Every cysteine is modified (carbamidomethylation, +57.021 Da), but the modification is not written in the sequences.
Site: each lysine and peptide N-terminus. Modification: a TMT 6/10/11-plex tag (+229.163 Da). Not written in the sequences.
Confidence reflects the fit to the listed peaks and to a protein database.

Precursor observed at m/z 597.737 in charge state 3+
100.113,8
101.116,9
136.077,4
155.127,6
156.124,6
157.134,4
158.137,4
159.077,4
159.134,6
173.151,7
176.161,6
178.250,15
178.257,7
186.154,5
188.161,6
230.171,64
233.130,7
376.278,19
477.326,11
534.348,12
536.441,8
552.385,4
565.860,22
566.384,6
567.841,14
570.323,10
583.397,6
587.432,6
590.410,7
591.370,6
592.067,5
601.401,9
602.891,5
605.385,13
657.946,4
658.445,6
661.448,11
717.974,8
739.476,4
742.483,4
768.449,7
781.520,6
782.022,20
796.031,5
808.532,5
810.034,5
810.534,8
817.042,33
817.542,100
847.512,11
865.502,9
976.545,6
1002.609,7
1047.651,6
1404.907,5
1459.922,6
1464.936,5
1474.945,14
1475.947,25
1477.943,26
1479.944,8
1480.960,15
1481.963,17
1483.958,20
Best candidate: KKGEALTK
Match confidence: high, 90%
Mods: only the fixed ones
Explained intensity: 22%
Bonds covered: 6 of 7
From protein: Pyrimidine-nucleoside phosphorylase (Dhaf_3447, B8FPN3)
Protein positions: 11-18
Observed mass: 1790.189 Da
Ions assigned: y(1) = 376.28 | y(2) = 477.33 | y(3) = 590.41 | y(4) = 661.45 | y(6) = 847.51 | y(7) 2+ = 602.89 | b(1) = 587.43 | b(5) 2+ = 601.40 | b(6) 2+ = 657.95 | parent-NH3 3+ = 592.07 | intact tag = 230.17 | b(6) 2+ iso1 = 658.45

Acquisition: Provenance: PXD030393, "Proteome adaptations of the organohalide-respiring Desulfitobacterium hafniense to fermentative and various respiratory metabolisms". The sample was prepared from Desulfitobacterium hafniense DCB-2. Recorded for this sample: strain: DCB-2; material: cells; extract: OFF-Gel peptide fraction; fraction: 12. The digestion used trypsin. The mass spectrometer used was Orbitrap Fusion Lumos, with HCD as the fragmentation method.